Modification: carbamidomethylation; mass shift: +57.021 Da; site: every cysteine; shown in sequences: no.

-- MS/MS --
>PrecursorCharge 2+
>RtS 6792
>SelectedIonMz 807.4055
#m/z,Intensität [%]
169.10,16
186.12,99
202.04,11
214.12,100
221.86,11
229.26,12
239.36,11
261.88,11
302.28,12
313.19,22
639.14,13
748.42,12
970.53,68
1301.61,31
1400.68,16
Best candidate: NVVDTDPEVQAEIGK [0.60]
Ion assignments:
m/z 186.12: a(2)
m/z 214.12: b(2)
m/z 313.19: b(3)
m/z 970.53: y(9)
m/z 1301.61: y(12)
m/z 1400.68: y(13)

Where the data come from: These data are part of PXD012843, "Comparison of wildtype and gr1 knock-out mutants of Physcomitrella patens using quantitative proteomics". The sample originates from Physcomitrium patens. Protein digestion was performed with trypsin. Fragment spectra were generated by HCD and measured on Q Exactive.